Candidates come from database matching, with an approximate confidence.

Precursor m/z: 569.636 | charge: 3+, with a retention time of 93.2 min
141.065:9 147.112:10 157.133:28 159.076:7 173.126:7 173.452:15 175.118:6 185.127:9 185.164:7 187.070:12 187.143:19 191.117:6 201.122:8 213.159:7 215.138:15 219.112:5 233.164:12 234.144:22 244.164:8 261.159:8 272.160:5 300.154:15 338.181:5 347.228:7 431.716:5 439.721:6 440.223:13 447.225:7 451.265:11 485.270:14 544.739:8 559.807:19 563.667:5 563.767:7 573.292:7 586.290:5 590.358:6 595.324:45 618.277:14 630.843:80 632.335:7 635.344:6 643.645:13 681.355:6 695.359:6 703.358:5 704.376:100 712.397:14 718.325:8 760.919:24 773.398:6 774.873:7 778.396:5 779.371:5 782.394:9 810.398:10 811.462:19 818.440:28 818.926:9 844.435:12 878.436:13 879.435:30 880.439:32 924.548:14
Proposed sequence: ADIFAAGDKIDATAISK (confidence 99%)
Modified residues: none
Share of listed intensity explained: 53%
Backbone bonds with an ion: 10 of 16
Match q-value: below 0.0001
Neutral mass: 1705.886 Da
Residues whose order the peaks leave open: G7-D11, A12-A14
Interpreted peaks:
m/z 147.11: y_1
m/z 234.14: y_2
m/z 347.23: y_3
m/z 590.36: y_6
m/z 559.81: y_11²⁺
m/z 595.32: y_12²⁺
m/z 630.84: y_13²⁺
m/z 704.38: y_14²⁺
m/z 760.92: y_15²⁺
m/z 818.44: y_16²⁺
m/z 187.07: b_2
m/z 300.15: b_3
m/z 447.23: b_4
m/z 201.12: y_4-NH3²⁺
m/z 586.29: b_12-NH3²⁺
m/z 159.08: a_2
m/z 272.16: a_3
m/z 157.13: internal AI-CO
m/z 185.13: internal AI
m/z 191.12: internal FA-CO
m/z 219.11: internal FA
m/z 233.16: internal IF-CO
m/z 261.16: internal IF

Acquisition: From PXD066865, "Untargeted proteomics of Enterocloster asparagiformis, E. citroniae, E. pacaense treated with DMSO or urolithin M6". Conditions of this sample: material: cell lysate; treatment: vehicle (DMSO); time: 4 h. Enzyme used for proteolysis: trypsin. Run on Orbitrap Fusion.